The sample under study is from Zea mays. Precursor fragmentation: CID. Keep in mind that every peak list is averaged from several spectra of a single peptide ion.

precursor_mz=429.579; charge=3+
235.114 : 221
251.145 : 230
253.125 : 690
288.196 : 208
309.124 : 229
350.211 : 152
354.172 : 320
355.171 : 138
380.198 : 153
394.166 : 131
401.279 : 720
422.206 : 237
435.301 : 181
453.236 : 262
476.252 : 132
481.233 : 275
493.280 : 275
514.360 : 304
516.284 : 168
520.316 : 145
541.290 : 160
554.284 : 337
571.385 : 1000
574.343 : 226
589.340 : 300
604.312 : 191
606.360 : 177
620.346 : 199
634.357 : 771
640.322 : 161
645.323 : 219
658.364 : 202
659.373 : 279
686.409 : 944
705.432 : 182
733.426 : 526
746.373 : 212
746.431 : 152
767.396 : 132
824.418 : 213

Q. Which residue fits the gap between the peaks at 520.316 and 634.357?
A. The difference is 114.041, which corresponds to asparagine (N), residue mass 114.043.

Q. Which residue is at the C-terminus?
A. It is histidine (H).

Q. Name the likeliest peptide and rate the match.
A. LVLHGNVTVTPH 99%

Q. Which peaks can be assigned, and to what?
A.
ion	m/z
y2+	253.13
y3+	354.17
y4+	453.24
y5+	554.28
y7+	767.40
y8+	824.42
y9++	481.23
b5+	520.32
b6+	634.36
b7+	733.43
y2-H2O+	235.11
a6+	606.36
a7+	705.43
int(HGN)	309.12
int(VLH)	350.21
int(LHGN)	422.21
y3+ isotope	355.17

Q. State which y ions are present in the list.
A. y2, y3, y4, y5, y7, y8 and y9.